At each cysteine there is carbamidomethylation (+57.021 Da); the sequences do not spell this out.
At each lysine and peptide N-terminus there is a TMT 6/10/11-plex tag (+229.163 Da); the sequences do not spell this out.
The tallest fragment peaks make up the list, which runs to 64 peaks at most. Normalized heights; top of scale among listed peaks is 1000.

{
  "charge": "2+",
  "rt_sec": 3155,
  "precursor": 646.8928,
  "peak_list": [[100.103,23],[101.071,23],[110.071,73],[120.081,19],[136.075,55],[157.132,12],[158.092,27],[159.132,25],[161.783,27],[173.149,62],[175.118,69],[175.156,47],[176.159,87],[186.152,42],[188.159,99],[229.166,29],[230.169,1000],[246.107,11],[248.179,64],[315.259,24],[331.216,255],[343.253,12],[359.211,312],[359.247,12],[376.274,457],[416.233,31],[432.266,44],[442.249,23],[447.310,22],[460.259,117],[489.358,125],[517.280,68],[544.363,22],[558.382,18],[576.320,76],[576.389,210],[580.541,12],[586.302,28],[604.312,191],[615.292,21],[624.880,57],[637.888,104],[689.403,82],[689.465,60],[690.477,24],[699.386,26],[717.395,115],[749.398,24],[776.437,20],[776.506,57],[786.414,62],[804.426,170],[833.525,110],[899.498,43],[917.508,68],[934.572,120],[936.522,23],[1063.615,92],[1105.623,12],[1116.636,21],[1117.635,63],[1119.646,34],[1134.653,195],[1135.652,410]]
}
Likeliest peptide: ETGSLSLK
Confidence: 99%
Mods: only the fixed ones | Chemical formula: C51[13C]8H103N11[15N]2O18 | Calculated mass: 1291.7753 Da | Mass error: -3.3 ppm | Intensity explained: 67% | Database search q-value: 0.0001 | Source protein: Serine/threonine-protein kinase 10 (Stk10, O55098) | Residues: 510-517 | Organism: Mus musculus | Measured neutral mass: 1291.771 Da
Fragment annotation: 230.169 is whole tag; 246.107 is internal-TGS; 331.216 is a1; 359.211 is b1; 359.247 is y1-NH3; 376.274 is y1; 432.266 is a2; 442.249 is b2-H2O; 460.259 is b2; 489.358 is y2; 517.280 is b3; 558.382 is y3-H2O; 576.320 is a4; 576.389 is y3; 586.302 is b4-H2O; 604.312 is b4; 637.888 is prec-H2O++; 689.403 is a5; 699.386 is b5-H2O; 717.395 is b5; 776.437 is a6; 776.506 is y5; 786.414 is b6-H2O; 804.426 is b6; 833.525 is y6; 899.498 is b7-H2O; 917.508 is b7; 934.572 is y7

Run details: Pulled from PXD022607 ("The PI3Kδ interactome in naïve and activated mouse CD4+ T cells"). organism=Mus musculus. Sample details: material: CD4+ T cell blasts; extract: streptavidin affinity purification; mixed: p110δ-AviTag vs control pull-down, unstimulated vs TCR-stimulated. The digesting enzyme was trypsin. The spectra come from Q Exactive Plus, and fragmentation was by HCD.